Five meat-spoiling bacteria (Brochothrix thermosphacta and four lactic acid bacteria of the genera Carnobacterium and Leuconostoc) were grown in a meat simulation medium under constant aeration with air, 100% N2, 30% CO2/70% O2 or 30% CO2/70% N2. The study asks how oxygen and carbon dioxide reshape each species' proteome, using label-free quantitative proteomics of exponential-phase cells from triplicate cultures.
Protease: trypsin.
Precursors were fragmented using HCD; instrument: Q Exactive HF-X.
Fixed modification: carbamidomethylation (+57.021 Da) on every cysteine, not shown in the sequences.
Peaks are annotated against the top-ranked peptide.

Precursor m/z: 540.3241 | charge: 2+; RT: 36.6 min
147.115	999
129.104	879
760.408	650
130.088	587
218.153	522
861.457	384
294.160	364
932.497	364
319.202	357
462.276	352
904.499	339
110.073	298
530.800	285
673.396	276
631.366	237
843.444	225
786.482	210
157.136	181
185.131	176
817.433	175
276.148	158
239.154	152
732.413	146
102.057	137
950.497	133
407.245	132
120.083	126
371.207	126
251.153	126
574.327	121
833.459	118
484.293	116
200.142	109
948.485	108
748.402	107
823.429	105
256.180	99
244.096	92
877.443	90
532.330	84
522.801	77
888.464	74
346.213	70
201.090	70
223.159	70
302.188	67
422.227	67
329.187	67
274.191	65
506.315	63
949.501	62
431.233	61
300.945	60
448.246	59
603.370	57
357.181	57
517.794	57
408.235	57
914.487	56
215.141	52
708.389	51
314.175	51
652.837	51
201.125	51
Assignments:
mz,ion
147.12,y1 +K
218.15,y2 +A
346.21,y3 +Q
574.33,y5 +ID
673.40,y6 +V
786.48,y7 +L
462.28,y8^2 +H
294.16,b3 +GVH
407.25,b4 +L
506.32,b5 +V
130.09,y1-17
200.14,y2-18
201.13,y2-17
329.19,y3-17
276.15,b3-18
129.10,a2
223.16,internal HL-28
244.10,internal DQ
251.15,internal HL
357.18,internal IDQ
110.07,imm. H
Sequence: GVHLVIDQAK (99%)
Modified residues: none
Elemental formula: C48H82N14O14
Precursor mass error: +18.6 ppm
Share of listed intensity explained: 48%
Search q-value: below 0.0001
Measured neutral mass: 1078.634 Da
Residues whose order the peaks leave open: G1-V2, I6-D7
Probably mixed in: VRDLFETAK/2 at m/z 539.81, with b2 256.18, y3 319.20, b3 371.21, y4 448.25, b4 484.29, b5 631.37, b6 760.41, y7 823.43, b7 861.46, b8 932.50